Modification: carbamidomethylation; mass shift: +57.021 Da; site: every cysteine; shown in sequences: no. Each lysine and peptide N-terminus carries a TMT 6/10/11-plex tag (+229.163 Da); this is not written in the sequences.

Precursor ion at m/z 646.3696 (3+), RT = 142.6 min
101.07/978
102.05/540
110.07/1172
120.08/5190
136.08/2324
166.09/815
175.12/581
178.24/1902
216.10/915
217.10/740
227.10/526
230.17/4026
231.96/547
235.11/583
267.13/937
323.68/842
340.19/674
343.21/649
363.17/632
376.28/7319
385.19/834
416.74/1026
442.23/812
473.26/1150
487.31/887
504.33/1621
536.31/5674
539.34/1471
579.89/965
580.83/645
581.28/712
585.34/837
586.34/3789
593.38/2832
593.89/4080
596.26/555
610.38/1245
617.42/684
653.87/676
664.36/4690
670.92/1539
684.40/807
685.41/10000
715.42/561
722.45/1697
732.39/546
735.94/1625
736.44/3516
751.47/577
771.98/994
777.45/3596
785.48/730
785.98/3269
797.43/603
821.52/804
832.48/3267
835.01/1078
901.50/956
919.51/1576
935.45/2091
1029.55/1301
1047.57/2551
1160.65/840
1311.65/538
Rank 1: NELVFSQLLQCK [99%]
PTMs: only the fixed ones
Elemental formula: C81[13C]8H147N19[15N]2O24S
Calculated monoisotopic mass: 1936.0858 Da
Error: +0.6 ppm
Intensity explained: 54%
Protein: Ankyrin repeat and FYVE domain containing 1 (ANKFY1, A0ABI7XGR6)
Protein positions: 399-410
Observed mass: 1936.087 Da
Residues whose order the peaks leave open: N1-E2
Annotated peaks: 685.41 -> b4, 376.28 -> y1, 536.31 -> y2, 120.08 -> imm F, 664.36 -> y3, 230.17 -> intact tag, 586.34 -> b3, 777.45 -> y4, 832.48 -> b5, 1047.57 -> b7, 919.51 -> b6, 1029.55 -> b7-H2O, 473.26 -> b2, 101.07 -> imm Q, 901.50 -> b6-H2O, 216.10 -> internal SQ, 1160.65 -> b8, 217.10 -> internal FS-H2O, 363.17 -> internal FSQ, 235.11 -> internal FS, 102.05 -> imm E

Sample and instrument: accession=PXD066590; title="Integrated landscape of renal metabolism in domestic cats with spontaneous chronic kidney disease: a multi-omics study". The origin of the sample is Felis catus. Recorded for this sample: material: kidney medulla. The protease here was trypsin. Mass spectrometer: Orbitrap Fusion Lumos.